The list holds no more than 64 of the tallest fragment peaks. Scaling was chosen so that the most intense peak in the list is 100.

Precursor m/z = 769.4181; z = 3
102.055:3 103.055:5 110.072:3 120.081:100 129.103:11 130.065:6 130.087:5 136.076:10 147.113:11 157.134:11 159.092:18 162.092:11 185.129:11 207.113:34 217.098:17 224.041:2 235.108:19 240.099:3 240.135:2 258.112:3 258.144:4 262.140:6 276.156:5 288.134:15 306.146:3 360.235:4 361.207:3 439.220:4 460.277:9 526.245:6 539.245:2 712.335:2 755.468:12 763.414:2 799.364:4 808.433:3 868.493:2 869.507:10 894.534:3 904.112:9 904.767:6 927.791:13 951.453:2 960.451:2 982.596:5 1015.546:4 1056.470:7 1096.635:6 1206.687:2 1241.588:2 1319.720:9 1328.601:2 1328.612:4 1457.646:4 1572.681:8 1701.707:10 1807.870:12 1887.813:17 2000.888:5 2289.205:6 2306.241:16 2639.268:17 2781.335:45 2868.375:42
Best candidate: RSTIFPQFIGHTIAVYDGRK
Confidence in the match: tentative
Not ruled out: VHDPERIQYLKSHIEALEK selected as M+1, doubtful
The evidence is split between these peptides.
Peaks accounted for, taking the likeliest candidate:
120.081,imm. F
2306.241,parent
147.113,y1
129.103,y1-H2O
136.076,imm. Y
130.087,y1-NH3
360.235,y3
110.072,imm. H
808.433,y7
763.414,parent-H2O(3+)

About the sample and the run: The sample was obtained from Bacillus subtilis subsp. subtilis str. 168. Experimental condition: strain: 168. The peptides come from proteins digested with trypsin. Analysis was carried out on Q Exactive.